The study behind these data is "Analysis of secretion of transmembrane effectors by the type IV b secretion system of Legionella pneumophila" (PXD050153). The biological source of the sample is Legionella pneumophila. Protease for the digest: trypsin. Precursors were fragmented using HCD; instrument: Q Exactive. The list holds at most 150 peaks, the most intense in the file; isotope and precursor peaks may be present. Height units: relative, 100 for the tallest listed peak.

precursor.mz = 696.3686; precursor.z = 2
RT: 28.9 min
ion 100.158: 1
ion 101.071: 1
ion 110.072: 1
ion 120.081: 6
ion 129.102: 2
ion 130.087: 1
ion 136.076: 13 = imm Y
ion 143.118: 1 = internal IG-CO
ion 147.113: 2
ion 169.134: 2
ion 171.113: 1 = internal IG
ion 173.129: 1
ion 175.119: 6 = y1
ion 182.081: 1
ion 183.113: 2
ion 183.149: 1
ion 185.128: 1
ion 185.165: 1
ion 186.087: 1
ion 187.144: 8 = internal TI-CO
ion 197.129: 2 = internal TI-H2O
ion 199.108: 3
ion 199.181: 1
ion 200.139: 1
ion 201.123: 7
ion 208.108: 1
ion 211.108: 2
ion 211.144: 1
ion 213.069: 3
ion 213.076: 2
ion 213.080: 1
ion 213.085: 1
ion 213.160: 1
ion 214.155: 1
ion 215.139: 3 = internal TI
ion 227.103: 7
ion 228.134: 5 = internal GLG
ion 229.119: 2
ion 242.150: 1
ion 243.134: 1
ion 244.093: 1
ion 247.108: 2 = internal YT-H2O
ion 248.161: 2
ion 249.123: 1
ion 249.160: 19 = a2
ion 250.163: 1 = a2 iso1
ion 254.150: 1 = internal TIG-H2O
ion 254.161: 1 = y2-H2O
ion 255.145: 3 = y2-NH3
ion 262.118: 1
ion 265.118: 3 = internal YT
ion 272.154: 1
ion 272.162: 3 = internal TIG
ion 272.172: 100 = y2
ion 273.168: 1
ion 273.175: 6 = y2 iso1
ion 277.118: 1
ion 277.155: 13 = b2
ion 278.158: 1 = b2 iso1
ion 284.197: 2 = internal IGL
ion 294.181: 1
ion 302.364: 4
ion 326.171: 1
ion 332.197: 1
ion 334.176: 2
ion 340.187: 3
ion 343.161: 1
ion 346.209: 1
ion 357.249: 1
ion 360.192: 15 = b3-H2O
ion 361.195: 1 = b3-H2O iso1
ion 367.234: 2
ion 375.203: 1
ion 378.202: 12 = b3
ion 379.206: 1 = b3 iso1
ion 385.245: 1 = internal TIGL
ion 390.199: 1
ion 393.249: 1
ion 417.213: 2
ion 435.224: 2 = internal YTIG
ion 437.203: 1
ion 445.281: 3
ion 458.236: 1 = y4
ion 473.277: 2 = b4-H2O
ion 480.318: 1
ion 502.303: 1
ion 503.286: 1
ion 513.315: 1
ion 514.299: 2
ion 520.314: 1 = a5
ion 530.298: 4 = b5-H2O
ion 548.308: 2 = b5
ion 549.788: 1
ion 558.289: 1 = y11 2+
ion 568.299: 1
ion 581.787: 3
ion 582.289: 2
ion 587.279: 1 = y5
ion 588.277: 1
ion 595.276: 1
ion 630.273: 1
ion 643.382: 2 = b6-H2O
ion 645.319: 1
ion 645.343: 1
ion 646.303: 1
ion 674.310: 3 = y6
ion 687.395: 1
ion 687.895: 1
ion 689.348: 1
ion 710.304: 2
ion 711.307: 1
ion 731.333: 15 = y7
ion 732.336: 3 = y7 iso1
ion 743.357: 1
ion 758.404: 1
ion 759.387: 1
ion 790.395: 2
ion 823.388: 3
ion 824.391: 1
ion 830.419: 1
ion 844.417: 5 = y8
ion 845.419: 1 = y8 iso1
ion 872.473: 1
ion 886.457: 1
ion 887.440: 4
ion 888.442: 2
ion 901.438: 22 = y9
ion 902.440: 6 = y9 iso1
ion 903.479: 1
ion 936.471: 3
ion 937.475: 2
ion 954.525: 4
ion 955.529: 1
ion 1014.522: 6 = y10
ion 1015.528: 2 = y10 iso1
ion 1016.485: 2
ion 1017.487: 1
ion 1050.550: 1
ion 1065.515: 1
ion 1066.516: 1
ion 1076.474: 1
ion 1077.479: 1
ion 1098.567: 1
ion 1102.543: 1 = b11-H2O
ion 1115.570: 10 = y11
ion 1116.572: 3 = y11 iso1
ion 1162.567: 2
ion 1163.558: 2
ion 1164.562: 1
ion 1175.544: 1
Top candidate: IYTIGLGSEADPR
Estimated probability: 0.90
Molecular formula: C61H98N16O21
Calculated monoisotopic mass: 1390.7092 Da
Error: +9.6 ppm
Share of listed intensity explained: 67%
Order not shown by the fragments: I1-Y2, A10-D11